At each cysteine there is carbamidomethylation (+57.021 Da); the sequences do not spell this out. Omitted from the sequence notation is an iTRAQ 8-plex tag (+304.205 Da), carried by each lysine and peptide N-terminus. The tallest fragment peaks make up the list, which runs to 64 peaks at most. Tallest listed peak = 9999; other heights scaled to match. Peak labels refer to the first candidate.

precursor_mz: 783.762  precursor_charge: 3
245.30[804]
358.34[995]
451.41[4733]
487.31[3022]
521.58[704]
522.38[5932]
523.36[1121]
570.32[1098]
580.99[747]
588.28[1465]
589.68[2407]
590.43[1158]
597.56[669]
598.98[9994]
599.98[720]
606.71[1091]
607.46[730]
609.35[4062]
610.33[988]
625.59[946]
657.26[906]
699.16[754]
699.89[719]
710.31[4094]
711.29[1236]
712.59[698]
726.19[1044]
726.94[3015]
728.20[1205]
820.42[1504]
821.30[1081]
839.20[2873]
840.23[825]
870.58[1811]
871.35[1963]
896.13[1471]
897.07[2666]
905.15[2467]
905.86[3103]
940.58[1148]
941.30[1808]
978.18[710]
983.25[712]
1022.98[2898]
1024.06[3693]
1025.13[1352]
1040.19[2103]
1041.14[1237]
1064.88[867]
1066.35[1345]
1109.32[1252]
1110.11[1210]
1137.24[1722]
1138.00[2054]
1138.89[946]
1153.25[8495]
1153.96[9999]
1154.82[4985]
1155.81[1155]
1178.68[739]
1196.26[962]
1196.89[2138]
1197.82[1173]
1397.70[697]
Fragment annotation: -
Interpretation: not identified
Precursor neutral mass: 2348.264 Da

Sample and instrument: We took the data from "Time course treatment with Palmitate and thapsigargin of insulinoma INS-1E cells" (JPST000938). The sample originates from Rattus rattus. Experimental condition: material: INS-1E insulinoma cells; strain: INS-1E. enzyme=trypsin. Instrument: LTQ Orbitrap Velos; fragmentation: CID. Fragments were measured at unit resolution, so match them within 0.5 m/z.